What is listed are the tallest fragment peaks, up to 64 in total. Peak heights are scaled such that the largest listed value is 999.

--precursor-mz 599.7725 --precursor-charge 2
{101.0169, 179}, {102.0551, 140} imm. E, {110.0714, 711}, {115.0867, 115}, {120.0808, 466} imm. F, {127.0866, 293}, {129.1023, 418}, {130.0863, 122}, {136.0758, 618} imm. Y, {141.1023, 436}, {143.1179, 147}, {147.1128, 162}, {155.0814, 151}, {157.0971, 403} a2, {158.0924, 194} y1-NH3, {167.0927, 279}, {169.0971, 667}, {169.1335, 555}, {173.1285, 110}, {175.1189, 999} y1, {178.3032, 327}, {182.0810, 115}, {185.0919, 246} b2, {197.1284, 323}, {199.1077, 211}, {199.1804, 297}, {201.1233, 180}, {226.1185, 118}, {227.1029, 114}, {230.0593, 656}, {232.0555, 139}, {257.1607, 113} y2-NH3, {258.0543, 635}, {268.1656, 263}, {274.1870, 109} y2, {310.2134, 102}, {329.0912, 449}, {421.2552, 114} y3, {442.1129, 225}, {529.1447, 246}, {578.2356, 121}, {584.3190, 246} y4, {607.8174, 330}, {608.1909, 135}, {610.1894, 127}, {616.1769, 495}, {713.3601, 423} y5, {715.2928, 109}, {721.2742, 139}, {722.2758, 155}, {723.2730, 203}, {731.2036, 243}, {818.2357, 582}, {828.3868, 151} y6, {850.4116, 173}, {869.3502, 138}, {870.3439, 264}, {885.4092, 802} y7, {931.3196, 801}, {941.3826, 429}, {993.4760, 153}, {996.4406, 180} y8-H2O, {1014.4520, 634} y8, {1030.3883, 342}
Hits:
  SPEGDEYFVR: secure
Formula: C53H75N13O19
Monoisotopic mass: 1197.5302 Da
Precursor mass error: +0.2 ppm
Cleavages seen: 8 of 9
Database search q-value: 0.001
Order taken from the database: S1-P2

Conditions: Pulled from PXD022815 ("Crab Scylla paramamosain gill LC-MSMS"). The origin of the sample is Scylla paramamosain. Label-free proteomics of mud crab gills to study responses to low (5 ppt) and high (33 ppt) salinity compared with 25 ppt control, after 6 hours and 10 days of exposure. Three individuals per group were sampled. The protein sample was treated with trypsin for digestion. Spectra from Orbitrap Fusion Lumos, fragmentation method HCD.